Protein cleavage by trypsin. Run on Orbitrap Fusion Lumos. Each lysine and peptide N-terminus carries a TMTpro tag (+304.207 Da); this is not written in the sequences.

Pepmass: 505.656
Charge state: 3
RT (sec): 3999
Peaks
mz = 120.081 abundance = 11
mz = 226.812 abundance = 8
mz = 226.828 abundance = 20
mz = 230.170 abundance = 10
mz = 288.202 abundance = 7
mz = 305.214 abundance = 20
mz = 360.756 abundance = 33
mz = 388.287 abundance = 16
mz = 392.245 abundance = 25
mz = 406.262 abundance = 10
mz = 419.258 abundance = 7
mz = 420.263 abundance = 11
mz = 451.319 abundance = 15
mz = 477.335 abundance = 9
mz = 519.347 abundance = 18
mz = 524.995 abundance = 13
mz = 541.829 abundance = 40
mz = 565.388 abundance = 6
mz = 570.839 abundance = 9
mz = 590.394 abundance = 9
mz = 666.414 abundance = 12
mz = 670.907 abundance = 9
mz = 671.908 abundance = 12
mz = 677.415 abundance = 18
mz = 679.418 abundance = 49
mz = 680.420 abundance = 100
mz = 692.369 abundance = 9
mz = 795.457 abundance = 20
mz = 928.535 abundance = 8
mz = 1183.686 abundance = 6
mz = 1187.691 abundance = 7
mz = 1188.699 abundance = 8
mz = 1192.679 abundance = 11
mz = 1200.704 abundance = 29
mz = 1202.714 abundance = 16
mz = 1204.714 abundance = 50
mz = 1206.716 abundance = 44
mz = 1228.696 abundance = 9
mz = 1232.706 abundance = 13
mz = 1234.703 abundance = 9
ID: TIFELRK
Confidence: very likely, 95%
Modified residues: only the fixed ones; Elemental formula: C58[13C]14H121N13[15N]4O17; Theoretical neutral mass: 1513.9477 Da; Bond coverage: 5 of 6; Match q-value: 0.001; Order taken from the database: L5-R6
Fragment matches: {"imm(F)": 120.081, "whole tag": 305.214, "y3(2+)": 360.756, "b1": 406.262, "y1": 451.319, "b2": 519.347, "y2-NH3": 590.394, "b3": 666.414, "b4": 795.457}